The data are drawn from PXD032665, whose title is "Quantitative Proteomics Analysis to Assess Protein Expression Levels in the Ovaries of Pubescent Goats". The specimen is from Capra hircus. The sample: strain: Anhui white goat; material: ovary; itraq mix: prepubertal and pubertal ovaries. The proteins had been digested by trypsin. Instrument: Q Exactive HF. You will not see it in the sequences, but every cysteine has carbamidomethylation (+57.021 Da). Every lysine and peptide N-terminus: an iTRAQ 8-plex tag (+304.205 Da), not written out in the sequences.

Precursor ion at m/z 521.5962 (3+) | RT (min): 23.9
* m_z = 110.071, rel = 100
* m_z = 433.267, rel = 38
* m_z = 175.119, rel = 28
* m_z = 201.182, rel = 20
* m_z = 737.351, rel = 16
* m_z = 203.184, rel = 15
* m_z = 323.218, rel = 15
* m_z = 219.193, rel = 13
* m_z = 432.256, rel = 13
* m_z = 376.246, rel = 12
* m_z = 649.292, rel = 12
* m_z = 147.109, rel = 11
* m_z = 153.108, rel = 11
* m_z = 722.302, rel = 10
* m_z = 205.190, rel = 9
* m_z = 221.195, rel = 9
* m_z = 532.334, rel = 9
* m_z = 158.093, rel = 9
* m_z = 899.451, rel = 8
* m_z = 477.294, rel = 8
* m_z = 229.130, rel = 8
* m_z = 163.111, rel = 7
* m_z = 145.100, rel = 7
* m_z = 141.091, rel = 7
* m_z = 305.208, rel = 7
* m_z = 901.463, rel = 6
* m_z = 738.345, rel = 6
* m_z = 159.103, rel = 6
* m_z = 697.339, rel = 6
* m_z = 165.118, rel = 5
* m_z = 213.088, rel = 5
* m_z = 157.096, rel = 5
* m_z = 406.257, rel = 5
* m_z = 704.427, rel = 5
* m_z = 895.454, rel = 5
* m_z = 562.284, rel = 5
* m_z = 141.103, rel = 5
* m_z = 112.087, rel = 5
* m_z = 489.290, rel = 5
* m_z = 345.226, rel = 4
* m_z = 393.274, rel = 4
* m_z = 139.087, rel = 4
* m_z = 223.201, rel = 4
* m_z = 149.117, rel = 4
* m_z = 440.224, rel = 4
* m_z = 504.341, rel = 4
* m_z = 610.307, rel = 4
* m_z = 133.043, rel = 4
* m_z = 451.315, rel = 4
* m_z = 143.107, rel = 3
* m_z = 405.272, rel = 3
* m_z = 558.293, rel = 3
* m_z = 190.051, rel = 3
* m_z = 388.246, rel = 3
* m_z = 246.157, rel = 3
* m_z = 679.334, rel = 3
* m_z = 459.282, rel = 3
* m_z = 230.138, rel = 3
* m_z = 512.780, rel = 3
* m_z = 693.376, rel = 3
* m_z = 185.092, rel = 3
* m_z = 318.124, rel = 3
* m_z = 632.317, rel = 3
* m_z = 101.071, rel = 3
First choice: TALNHCNLCR (prob. 0.99)
Intensity explained: 33%
Observed mass: 1561.767 Da
Residues the ladder does not order: L3-N4, N7-C9
Fragment assignments: Imm-H = 110.071, Imm-R-NH3 = 112.087, Imm-C(cam) = 133.043, y1-NH3 = 158.093, y1 = 175.119, y2-NH3 = 318.124, b1 = 406.257, b2-H2O = 459.282, b2 = 477.294, y4 = 562.284, b4 = 704.427, y5 = 722.302